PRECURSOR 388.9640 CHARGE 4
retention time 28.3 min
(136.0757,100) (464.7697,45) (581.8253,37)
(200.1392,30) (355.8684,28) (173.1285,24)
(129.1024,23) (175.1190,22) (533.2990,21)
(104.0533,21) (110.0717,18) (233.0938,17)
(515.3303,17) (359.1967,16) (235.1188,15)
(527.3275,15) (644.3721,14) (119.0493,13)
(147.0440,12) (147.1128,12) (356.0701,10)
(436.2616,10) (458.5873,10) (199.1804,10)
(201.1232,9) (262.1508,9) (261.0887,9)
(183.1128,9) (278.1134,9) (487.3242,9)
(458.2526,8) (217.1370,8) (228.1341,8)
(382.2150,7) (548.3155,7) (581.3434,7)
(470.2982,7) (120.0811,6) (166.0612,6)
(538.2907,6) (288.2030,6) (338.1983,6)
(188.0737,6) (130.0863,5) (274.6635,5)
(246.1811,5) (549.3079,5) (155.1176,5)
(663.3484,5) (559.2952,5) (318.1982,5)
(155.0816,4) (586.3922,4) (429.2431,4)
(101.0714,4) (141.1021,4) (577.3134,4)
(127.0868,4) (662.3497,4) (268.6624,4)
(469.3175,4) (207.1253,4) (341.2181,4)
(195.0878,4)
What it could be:
1. YNIPHGPVVGSTRR [near certain, 99%]
Elemental formula: C68H109N23O19
Error: -0.1 ppm
Cleavages seen: 7 of 13
Species: Homo sapiens
Measured neutral mass: 1551.827 Da
Residues the ladder does not order: Y1-N2, P7-V8, V9-R13
Peak labels: 136.08 imm Y; 464.77 y9²⁺; 581.83 y11²⁺; 200.14 internal NI-CO; 355.87 y10³⁺; 175.12 y1; 533.30 y10²⁺; 110.07 imm H; 235.12 internal PH; 436.26 y8²⁺; 261.09 b2-NH3; 278.11 b2; 228.13 internal NI; 338.20 y6²⁺; 559.30 y5-NH3; 155.08 internal GP; 127.09 internal GP-CO; 207.13 internal PH-CO; 195.09 internal HG

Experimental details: The sample is from Homo sapiens. Sample details: strain: HEK293T; medium: DMEM with 10% fetal calf serum and 2 mM glutamine; method: Q Exactive, HCD, label-free. Proteins were cut into peptides with trypsin. The fragments were produced by HCD.